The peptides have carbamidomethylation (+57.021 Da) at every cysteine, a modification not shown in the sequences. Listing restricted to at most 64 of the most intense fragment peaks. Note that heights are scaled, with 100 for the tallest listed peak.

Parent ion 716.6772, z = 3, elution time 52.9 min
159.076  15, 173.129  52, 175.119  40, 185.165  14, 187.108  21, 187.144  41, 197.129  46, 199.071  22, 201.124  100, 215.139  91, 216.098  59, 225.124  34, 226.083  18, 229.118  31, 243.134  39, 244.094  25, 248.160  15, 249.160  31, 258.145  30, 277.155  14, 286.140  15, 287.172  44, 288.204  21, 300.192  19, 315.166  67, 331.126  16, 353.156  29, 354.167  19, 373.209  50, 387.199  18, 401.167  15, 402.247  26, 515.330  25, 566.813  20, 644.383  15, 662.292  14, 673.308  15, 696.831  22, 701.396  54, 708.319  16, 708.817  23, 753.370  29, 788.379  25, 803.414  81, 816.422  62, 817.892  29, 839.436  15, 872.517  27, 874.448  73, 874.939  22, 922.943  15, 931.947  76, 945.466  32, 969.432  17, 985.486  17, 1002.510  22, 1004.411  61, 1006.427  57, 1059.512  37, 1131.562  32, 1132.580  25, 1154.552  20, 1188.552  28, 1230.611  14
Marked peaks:
y11++ 696.831
y12++ +L 753.370
y13++ +E 817.892
y15++ +DL 931.947
b3+ +DGI 286.140
b4+ +D 401.167
y15-H2O++ 922.943
a3+ 258.145
Possible peptides:
1. DGIDLELTEDEKKEQEEK	probable
Mods: none; Formula: C89H146N22O39; Explained intensity: 11%; From protein: Heat shock protein 90 (GL50803_0098054, A0A644F9H9); Location: 526-543; Species: Giardia intestinalis; Measured neutral mass: 2147.010 Da; Order not fixed by the main ion series: D1-I3, T8-K18
Apparently also in the isolation window: SLVEQAPSELETK [z=2] - b2+ 201.124, y2+ 248.160, b3+ 300.192, y7+ 803.414, y8+ 874.448, y9+ 1002.510

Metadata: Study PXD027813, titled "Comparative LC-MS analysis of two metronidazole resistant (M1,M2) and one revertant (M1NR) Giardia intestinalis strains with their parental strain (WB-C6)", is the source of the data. Material from Giardia lamblia ATCC 50803 was analysed. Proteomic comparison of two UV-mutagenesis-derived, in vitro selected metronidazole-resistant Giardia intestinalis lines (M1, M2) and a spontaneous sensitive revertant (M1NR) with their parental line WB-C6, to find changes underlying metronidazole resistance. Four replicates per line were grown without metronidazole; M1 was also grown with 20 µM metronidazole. Digestion: trypsin. Run on Q Exactive Plus, fragmented with HCD.